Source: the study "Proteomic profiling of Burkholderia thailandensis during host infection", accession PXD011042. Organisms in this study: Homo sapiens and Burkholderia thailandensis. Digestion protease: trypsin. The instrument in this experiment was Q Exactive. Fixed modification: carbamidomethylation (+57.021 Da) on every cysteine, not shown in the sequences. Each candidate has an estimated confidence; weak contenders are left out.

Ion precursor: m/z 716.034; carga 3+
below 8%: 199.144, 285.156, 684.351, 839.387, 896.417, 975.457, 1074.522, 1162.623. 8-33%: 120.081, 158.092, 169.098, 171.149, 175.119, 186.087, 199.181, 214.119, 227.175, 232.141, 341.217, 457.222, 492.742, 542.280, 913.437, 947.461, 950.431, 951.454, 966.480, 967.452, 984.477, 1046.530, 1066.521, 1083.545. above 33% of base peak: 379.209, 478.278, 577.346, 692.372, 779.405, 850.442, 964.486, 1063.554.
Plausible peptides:
1) LLNSNGQEGAVVNASDVVFGR: almost certain
Modified residues: none
Formula: C91H148N28O32
Monoisotopic mass: 2145.0814 Da
Matched intensity: 90%
Bond coverage: 14 of 20
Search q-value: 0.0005
Explained peaks: [(175.12, "y(1)+"), (232.14, "y(2)+"), (379.21, "y(3)+"), (478.28, "y(4)+"), (577.35, "y(5)+"), (692.37, "y(6)+"), (779.41, "y(7)+"), (850.44, "y(8)+"), (964.49, "y(9)+"), (1063.55, "y(10)+"), (1162.62, "y(11)+"), (227.18, "b(2)+"), (341.22, "b(3)+"), (913.44, "b(9)+"), (984.48, "b(10)+"), (1083.55, "b(11)+"), (158.09, "y(1)-NH3+"), (947.46, "y(9)-NH3+"), (1046.53, "y(10)-NH3+"), (951.45, "y(19)-H2O++"), (839.39, "b(8)-NH3+"), (896.42, "b(9)-NH3+"), (967.45, "b(10)-NH3+"), (1066.52, "b(11)-NH3+"), (199.18, "a(2)+"), (171.15, "internal VV-CO"), (186.09, "internal GQ"), (199.14, "internal VV"), (214.12, "internal VN"), (285.16, "internal VNA"), (120.08, "immonium F")]